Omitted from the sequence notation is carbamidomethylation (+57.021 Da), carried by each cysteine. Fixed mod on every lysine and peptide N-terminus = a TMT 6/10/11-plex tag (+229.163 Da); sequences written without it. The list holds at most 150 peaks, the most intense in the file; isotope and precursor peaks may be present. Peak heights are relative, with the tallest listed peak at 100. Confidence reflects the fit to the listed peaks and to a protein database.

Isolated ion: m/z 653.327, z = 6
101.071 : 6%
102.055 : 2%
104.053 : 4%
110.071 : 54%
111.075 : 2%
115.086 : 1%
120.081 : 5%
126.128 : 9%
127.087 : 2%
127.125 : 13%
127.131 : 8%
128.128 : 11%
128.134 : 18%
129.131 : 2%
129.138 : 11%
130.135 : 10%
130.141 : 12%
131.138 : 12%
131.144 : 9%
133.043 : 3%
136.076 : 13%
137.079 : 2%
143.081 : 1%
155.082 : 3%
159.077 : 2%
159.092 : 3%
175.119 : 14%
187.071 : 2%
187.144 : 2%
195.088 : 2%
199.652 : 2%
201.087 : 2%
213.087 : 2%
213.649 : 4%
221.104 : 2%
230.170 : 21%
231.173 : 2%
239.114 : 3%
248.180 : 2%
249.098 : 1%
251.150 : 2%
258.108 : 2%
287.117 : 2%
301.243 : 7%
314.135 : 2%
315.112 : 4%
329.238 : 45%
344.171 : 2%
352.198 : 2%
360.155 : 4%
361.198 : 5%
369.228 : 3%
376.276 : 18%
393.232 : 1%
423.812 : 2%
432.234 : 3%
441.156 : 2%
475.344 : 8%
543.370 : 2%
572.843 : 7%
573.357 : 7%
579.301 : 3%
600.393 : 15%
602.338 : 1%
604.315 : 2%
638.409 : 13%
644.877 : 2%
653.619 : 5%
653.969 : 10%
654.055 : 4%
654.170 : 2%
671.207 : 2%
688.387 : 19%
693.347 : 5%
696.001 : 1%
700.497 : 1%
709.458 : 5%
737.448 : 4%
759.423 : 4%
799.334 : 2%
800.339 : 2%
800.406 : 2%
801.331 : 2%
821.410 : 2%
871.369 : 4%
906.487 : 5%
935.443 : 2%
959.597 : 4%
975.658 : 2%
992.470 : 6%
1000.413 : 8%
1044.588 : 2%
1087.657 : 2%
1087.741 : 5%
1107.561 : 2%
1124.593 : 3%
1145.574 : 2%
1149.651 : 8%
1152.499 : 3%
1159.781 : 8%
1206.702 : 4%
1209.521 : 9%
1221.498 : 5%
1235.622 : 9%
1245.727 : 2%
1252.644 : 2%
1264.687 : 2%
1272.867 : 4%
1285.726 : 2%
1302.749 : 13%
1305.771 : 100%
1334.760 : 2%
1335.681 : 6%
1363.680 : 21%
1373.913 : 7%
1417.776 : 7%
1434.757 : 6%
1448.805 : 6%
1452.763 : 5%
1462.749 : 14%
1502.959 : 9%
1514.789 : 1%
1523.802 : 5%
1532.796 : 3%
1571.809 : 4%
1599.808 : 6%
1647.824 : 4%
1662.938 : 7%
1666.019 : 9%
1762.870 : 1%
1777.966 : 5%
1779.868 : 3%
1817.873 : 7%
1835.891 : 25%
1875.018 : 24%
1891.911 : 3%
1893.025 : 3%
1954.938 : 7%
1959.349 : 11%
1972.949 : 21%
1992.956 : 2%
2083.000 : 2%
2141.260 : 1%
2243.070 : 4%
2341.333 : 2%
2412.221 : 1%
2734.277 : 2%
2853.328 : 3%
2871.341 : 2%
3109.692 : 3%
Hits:
1. VPFDAATLHTSTAMAAQHGMDDDGTGQKQIWR [0.99]
Modified residues: only the fixed ones; Backbone bonds with an ion: 20 of 31; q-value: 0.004; Source protein: Gelsolin (GSN, P06396); Location: 420-451; Precursor neutral mass: 3913.918 Da
Identified fragments: {"101.071": "Imm-Q", "104.053": "Imm-M", "110.071": "Imm-H", "111.075": "Imm-H M+1", "120.081": "Imm-F", "126.128": "reporter ion", "127.125": "reporter ion", "127.131": "reporter ion", "128.128": "reporter ion", "128.134": "reporter ion", "129.131": "reporter ion", "129.138": "reporter ion", "130.135": "reporter ion", "130.141": "reporter ion", "131.138": "reporter ion", "131.144": "reporter ion", "159.092": "Imm-W", "175.119": "y1", "230.170": "tag ion", "231.173": "tag ion M+1", "258.108": "internal-DAA", "301.243": "a1", "329.238": "b1", "344.171": "y2-NH3", "352.198": "internal-TLH", "360.155": "internal-PFD", "361.198": "y2", "441.156": "internal-HGMD", "572.843": "y7^2+", "573.357": "b3", "602.338": "y4", "688.387": "b4", "759.423": "b5", "959.597": "y5", "1044.588": "b8", "1087.657": "y6", "1245.727": "y8", "1264.687": "b10-H2O", "1285.726": "y9-NH3", "1302.749": "y9", "1417.776": "y10", "1452.763": "b12-H2O", "1514.789": "y11-H2O", "1523.802": "b13-H2O", "1532.796": "y11", "1647.824": "y12", "1817.873": "y14-H2O", "1835.891": "y14", "1954.938": "y15-H2O", "1972.949": "y15", "2083.000": "y16-H2O", "2243.070": "y18", "2734.277": "y23", "2853.328": "y24-H2O", "2871.341": "y24"}

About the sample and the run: The sample comes from Homo sapiens. Experimental condition: material: esophageal biopsy; multiplexed: Barrett's esophagus, paired adjacent normal and non-Barrett's control biopsies. Enzyme: trypsin. Data acquired on Q Exactive HF-X. Fragment m/z values are singly charged equivalents where a charge could be assigned, and as recorded otherwise.